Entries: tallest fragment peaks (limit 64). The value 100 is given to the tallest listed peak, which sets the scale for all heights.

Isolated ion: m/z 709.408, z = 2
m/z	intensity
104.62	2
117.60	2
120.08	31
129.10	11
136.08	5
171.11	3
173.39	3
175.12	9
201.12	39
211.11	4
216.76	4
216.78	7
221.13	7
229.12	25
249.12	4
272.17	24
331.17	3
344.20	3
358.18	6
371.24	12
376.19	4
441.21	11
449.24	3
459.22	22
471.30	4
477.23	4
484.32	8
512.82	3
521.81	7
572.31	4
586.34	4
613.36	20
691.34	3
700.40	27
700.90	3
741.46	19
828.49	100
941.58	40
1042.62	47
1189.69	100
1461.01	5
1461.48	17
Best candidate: EVFTISKELVPR
Probability: 99%
Calculated mass: 1416.7977 Da | Observed mass: 1416.801 Da | Stretches of unproven order: E1-V2
Explained peaks: immonium F (120.08), y1 (175.12), a2 (201.12), b2-H2O (211.11), internal-FT-CO (221.13), b2 (229.12), internal-FT (249.12), y2 (272.17), b3-H2O (358.18), y3 (371.24), b3 (376.19), a4 (449.24), b4-H2O (459.22), y8++ (471.30), b4 (477.23), y4 (484.32), y9-H2O++ (512.82), y9++ (521.81), b5-H2O (572.31), y10-H2O++ (586.34), y5 (613.36), prec-H2O++ (700.40), prec-NH3++ (700.90), y6 (741.46), y7 (828.49), y8 (941.58), y9 (1042.62), y10 (1189.69)

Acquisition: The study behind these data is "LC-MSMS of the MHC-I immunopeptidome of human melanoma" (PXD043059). Sample from Homo sapiens. Experimental condition: extract: MHC class I immunoprecipitated peptides. Peptides analyzed as is, no protease digest. The data come from orbitrap.